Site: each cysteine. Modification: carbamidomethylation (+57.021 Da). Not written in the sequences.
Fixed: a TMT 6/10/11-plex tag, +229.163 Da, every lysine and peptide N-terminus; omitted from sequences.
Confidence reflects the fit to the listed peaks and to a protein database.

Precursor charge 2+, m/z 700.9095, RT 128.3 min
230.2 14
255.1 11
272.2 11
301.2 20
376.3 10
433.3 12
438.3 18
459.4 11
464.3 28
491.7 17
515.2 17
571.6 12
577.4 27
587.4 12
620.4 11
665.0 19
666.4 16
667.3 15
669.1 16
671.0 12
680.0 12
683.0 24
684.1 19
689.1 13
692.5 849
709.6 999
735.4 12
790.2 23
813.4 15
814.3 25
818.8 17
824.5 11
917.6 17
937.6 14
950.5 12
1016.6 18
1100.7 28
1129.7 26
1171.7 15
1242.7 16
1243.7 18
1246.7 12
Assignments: {"464.3": "b2", "577.4": "b3", "709.6": "y7", "917.6": "b7", "1100.7": "y10", "1129.7": "b9"}
Match: AYLDPGAVLPR
Conf.: very strong
Modifications: only the fixed ones; Molecular formula: C62[13C]4H106N15[15N]O17; Theoretical neutral mass: 1399.8026 Da; Precursor error: +1.3 ppm; Intensity explained: 45%; Backbone bonds with an ion: 6 of 10; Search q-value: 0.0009; Taxon: Homo sapiens; Neutral mass: 1399.804 Da

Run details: The sample material stems from Homo sapiens. Conditions of this sample: run type: fraction series; strain: Jurkat; material: cells; health: T-cell acute lymphoblastic leukemia cell line; time: 4 hours; tmt channels: vehicle (DMSO) x3, ALV1 1 µM, ALV2 1 µM; fraction: 14. The peptides result from digestion with trypsin. The spectra come from Orbitrap Fusion Lumos, and fragmentation was by CID. Fragment tolerance: 0.5 m/z.